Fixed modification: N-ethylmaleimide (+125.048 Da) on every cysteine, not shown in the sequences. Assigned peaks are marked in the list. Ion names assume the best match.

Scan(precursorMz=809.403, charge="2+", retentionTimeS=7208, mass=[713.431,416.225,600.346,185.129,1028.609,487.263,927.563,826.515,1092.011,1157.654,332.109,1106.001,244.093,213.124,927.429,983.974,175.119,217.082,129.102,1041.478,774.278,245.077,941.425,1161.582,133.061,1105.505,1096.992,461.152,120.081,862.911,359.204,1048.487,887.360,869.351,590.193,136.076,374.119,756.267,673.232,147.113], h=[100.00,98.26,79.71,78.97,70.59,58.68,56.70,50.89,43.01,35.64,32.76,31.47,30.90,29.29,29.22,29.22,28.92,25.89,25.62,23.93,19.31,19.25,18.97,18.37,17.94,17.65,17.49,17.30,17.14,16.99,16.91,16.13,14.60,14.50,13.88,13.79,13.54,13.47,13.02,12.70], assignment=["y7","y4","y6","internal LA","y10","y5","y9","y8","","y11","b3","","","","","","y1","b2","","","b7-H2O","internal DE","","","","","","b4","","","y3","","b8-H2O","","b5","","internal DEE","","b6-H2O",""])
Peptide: TDDEETTIILAGPSR
Estimated confidence: 99%
Could also be: n/a
Theoretical neutral mass: 1616.7893 Da; Explained intensity: 66%; Bond coverage: 12 of 14; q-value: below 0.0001; Neutral mass: 1616.791 Da; Order not fixed by the main ion series: T1-D2, P13-S14

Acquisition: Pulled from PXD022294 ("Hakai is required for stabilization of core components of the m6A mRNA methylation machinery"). Species of origin: Drosophila melanogaster. Sample conditions: strain: S2R+; material: cells; genotype: control knockdown (lacZ dsRNA). enzyme=trypsin. The mass spectrometer used was Q Exactive Plus, with HCD as the fragmentation method.